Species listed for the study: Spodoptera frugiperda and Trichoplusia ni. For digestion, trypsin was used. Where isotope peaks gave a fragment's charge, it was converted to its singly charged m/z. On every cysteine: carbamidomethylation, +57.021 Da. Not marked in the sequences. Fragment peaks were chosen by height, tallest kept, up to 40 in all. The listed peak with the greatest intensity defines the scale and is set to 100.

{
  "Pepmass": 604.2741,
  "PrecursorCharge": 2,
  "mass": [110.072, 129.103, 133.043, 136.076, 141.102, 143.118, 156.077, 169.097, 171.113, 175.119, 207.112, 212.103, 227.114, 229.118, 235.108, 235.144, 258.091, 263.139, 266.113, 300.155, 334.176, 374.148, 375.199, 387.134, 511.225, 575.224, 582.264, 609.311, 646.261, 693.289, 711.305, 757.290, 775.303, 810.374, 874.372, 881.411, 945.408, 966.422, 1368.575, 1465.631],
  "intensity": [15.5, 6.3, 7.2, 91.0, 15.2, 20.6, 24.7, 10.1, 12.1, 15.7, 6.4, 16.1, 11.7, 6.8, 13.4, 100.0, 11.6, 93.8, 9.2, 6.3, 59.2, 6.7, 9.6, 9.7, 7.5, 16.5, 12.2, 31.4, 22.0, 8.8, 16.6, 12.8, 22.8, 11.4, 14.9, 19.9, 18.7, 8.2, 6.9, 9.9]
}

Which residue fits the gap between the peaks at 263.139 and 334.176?
The difference is 71.037, which corresponds to alanine (A), residue mass 71.037.

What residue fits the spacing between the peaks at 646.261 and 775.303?
Gap: 129.042 | Match: glutamate (E) | Residue mass: 129.043

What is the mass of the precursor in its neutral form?
The expression (m/z − 1.00728) × 2 evaluates to 1206.534 Da.

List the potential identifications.
VYAVEASNM(+15.99)AH
Probability correct: 0.99
Lower-ranked matches: nothing close

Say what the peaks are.
y1 156.077 | y2 227.114 | y3 374.148 | y5 575.224 | y6 646.261 | y7 775.303 | y8 874.372 | y9 945.408 | b2 263.139 | b3 334.176 | y5-CH4SO 511.225 | y6-CH4SO 582.264 | y7-CH4SO 711.305 | y7-H2O 757.290 | y8-CH4SO 810.374 | y9-CH4SO 881.411 | a2 235.144 | internal AV-CO 143.118 | internal AV 171.113 | internal YA-CO 207.112 | internal VE 229.118 | internal YA 235.108 | internal AVE 300.155 | imm H 110.072 | imm Y 136.076

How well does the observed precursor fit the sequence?
The theoretical m/z is 604.2742, which gives an error of -0.2 ppm.

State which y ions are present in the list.
y1, y2, y3, y5, y6, y7, y8 and y9.

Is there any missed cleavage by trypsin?
Count: 0.